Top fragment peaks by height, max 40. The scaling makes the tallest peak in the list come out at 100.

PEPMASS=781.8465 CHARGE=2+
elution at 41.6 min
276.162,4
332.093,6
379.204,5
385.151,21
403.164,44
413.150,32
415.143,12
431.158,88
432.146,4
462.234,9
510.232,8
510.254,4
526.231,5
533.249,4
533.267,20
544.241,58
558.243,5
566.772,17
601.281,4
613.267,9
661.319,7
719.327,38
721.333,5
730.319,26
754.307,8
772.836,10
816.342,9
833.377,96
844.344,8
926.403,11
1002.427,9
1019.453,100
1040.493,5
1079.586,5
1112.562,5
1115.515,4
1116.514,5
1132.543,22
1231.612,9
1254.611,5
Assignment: C[+39.9949]TSVLWNGEAGETR
Certainty: 70%
Close rivals: none
Precursor neutral mass: 1561.678 Da
Annotated peaks: y2 = 276.162 | y4 = 462.234 | y5 = 533.267 | y7 = 719.327 | y8 = 833.377 | y9 = 1019.453 | y9++ = 510.232 | y10 = 1132.543 | y10++ = 566.772 | y11 = 1231.612 | b3 = 332.093 | b4 = 431.158 | b5 = 544.241 | b6 = 730.319 | y8-NH3 = 816.342 | y9-NH3 = 1002.427 | y10-NH3 = 1115.515 | b4-H2O = 413.150 | b5-H2O = 526.231 | a4 = 403.164 | prec-H2O++ = 772.836 | y10-NH3 13C = 1116.514

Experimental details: The sample comes from Caulobacter vibrioides NA1000. Recorded for this sample: strain: NA1000; medium: PYE. Digestion enzyme: trypsin. Spectra were acquired on timsTOF Pro.